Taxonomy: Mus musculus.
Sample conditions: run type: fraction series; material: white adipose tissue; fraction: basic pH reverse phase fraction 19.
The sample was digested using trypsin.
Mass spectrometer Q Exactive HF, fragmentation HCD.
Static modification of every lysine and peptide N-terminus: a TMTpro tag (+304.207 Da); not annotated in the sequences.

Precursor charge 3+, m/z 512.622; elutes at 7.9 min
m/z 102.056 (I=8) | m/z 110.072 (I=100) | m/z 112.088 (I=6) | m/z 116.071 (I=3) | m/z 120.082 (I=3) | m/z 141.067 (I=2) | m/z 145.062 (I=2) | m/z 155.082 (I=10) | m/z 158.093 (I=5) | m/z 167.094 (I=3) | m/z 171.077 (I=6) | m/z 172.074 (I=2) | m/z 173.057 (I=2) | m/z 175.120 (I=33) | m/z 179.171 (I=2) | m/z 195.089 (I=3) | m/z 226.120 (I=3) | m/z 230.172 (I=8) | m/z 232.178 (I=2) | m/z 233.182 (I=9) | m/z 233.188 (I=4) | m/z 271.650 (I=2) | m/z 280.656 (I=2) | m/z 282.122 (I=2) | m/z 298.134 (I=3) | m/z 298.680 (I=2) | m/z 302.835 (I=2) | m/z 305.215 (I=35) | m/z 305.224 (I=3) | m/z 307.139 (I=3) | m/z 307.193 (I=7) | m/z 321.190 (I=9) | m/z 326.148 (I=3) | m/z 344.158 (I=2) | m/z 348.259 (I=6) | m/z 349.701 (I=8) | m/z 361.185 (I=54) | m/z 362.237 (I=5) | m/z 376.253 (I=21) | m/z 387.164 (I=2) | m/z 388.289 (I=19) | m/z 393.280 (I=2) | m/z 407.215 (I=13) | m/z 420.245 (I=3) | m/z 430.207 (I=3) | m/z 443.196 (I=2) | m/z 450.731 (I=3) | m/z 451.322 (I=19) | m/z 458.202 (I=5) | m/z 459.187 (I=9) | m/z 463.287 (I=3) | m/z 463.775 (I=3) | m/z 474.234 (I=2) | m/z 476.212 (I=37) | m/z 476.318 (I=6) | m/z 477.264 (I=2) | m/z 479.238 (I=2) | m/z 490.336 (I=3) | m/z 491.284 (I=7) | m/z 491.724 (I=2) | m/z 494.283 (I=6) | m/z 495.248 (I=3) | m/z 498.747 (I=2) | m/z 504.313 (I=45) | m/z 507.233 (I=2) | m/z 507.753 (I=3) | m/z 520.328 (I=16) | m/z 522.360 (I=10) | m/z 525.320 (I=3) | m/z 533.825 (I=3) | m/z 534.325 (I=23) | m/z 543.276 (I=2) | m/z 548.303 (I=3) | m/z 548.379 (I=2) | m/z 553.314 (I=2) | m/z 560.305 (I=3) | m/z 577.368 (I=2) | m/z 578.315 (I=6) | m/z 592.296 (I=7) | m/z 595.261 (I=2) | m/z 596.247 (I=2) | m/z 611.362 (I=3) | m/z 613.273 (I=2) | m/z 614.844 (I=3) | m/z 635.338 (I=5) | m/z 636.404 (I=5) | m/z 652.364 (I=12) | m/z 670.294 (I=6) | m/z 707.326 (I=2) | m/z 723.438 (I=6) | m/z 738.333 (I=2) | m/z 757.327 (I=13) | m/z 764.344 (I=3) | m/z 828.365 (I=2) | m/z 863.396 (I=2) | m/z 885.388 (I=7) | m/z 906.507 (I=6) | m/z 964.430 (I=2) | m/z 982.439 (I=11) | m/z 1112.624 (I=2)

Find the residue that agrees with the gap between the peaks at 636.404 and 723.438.
Measured gap 87.034 versus residue mass 87.032: a match to serine (S).

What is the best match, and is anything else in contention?
* AQHGDSNAK | very high

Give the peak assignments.
110.072 = imm. H, 305.215 = cleaved tag, 321.190 = b3^2, 348.259 = a1, 349.701 = b4^2, 376.253 = b1, 407.215 = b5^2, 450.731 = b6^2, 451.322 = y1, 476.318 = a2, 498.747 = b7-18^2, 504.313 = b2, 507.753 = b7^2, 522.360 = y2, 543.276 = b8^2, 636.404 = y3, 723.438 = y4